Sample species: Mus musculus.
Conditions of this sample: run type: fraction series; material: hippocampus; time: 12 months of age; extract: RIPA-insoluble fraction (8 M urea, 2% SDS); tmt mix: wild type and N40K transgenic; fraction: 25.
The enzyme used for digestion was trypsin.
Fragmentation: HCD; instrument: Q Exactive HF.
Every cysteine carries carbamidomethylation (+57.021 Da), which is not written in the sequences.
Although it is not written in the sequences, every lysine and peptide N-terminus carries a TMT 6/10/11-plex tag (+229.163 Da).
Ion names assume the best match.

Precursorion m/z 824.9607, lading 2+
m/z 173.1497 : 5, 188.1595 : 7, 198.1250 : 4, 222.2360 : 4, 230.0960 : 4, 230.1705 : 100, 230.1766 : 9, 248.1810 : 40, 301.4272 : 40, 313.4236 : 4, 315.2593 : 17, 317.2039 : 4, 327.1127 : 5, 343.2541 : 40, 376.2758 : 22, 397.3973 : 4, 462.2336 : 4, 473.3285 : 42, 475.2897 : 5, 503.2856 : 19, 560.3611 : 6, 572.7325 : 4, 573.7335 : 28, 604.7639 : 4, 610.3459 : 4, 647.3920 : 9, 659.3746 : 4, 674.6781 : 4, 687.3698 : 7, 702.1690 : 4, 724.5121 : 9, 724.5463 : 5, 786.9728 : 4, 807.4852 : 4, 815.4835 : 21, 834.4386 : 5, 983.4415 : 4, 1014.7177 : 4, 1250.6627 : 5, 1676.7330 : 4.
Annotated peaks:
376.2758  y1 +K
473.3285  y2 +P
560.3611  y3 +S
647.3920  y4 +S
815.4835  y6 +PA
343.2541  b1 +L
503.2856  b2 +C
687.3698  b4 +PS
834.4386  b5 +F
315.2593  a1
475.2897  a2
659.3746  a4
230.1705  whole tag
Ranked matches:
1) LCPSFPASSPK (almost certain)
Mods: only the fixed ones
Molecular formula: C69[13C]8H123N15[15N]2O20S
Calculated mass: 1647.9060 Da
Error: +0.5 ppm
Share of listed intensity explained: 57%
Cleavages seen: 8 of 10
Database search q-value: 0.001
Protein match: Insulin receptor substrate 2 (Irs2, P81122)
Protein positions: 608-618
Species: Mus musculus
Residues the ladder does not order: P3-S4, P6-A7